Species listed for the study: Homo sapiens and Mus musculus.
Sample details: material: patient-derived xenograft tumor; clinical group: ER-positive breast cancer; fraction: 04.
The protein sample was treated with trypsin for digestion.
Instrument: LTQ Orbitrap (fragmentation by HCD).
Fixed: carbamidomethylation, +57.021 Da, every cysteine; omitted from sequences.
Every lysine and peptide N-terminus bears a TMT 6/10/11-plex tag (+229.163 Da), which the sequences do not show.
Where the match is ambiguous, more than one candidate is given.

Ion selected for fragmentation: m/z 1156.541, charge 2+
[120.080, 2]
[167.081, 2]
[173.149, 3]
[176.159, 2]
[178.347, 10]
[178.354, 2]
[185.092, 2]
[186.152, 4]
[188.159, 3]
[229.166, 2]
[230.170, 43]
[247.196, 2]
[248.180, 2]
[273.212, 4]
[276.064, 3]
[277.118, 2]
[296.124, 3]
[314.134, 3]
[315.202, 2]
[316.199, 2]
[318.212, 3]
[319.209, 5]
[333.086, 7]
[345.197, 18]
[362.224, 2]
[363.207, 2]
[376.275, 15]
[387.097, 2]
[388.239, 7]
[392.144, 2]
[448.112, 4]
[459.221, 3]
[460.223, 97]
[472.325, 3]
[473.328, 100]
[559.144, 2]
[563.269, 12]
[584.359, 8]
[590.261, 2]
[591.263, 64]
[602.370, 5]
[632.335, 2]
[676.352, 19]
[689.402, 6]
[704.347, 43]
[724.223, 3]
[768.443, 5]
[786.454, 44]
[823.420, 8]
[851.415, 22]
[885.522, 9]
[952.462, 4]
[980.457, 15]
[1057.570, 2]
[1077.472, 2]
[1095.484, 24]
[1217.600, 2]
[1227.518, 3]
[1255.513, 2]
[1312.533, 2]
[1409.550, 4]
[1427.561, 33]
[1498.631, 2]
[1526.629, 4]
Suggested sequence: DDMIFEDCGDVPSEPK - confident
PTMs: only the fixed ones
Chemical formula: C93[13C]8H156N20[15N]2O35S2
Explained intensity: 90%
Bonds covered: 15 of 15
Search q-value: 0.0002
Protein match: Sodium/potassium-transporting ATPase subunit beta-1 (ATP1B1, P05026)
Organism: Homo sapiens
Matched peaks:
120.08,F immonium
167.08,int(PS-H2O)
185.09,int(PS)
230.17,cleaved tag
276.06,int(DC)
277.12,int(FE)
296.12,int(PSE-H2O)
314.13,int(PSE)
333.09,int(DCG)
345.20,b1
376.28,y1
392.14,int(FED)
448.11,int(DCGD)
460.22,b2
473.33,y2
563.27,a3
584.36,y3-H2O
591.26,b3
602.37,y3
676.35,a4
689.40,y4
704.35,b4
768.44,y5-H2O
786.45,y5
823.42,a5
851.42,b5
885.52,y6
952.46,a6
980.46,b6
1057.57,y8
1077.47,b7-H2O
1095.48,b7
1217.60,y9
1227.52,a8
1255.51,b8
1312.53,b9
1409.55,b10-H2O
1427.56,b10
1498.63,a11
1526.63,b11